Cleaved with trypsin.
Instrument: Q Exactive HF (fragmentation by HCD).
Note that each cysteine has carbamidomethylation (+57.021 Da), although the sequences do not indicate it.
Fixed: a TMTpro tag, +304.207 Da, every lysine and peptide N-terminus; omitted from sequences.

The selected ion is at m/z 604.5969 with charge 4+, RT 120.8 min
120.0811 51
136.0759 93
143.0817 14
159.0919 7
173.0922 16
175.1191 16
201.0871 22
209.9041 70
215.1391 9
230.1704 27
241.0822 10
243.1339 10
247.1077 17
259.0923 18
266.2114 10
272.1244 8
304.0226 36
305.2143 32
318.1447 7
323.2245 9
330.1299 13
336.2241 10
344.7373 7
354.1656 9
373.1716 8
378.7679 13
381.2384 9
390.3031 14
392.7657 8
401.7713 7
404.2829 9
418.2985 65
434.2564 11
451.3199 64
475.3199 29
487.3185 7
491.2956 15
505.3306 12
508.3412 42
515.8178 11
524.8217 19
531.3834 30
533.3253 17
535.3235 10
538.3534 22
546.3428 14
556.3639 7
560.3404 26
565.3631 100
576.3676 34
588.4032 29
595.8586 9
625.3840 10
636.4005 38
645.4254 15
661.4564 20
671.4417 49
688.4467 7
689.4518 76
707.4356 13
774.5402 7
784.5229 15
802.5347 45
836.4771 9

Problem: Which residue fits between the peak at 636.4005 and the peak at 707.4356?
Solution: A residue mass of 71.0371, that of alanine (A), matches the observed gap of 71.0351.

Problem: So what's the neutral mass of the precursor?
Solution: Taking the proton mass 1.00728 off the m/z and then multiplying by 4 gives 2414.358 Da.

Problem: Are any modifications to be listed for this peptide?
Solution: No.

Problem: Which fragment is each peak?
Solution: [(565.3631, "y3+"), (136.0759, "imm Y"), (689.4518, "b4+"), (418.2985, "b1+"), (451.3199, "y1+"), (671.4417, "b4-H2O+"), (802.5347, "b5+"), (508.3412, "y2+"), (636.4005, "y4+"), (305.2143, "cleaved tag"), (531.3834, "b2+"), (588.4032, "b3+"), (201.0871, "internal AE"), (661.4564, "a4+"), (259.0923, "internal EE"), (173.0922, "internal TA"), (784.5229, "b5-H2O+"), (143.0817, "internal AA"), (390.3031, "a1+"), (330.1299, "internal AEE"), (707.4356, "y5+"), (243.1339, "internal EI"), (241.0822, "internal EE-H2O"), (836.4771, "y6+"), (215.1391, "internal TI"), (373.1716, "internal TAAE"), (272.1244, "internal AAE"), (774.5402, "a5+")]

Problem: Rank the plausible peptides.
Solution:
  LLGTIYTAAEEIEAAGGK (prob. 0.99)

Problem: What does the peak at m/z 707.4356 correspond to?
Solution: m/z 707.4356 represents y5+, namely the last 5 residues (AAGGK), charge 1+.

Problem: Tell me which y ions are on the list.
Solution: y1, y2, y3, y4, y5 and y6.

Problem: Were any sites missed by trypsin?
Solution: The peptide contains none.

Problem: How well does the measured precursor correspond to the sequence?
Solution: Theory gives m/z 604.5961; the error is then +1.3 ppm.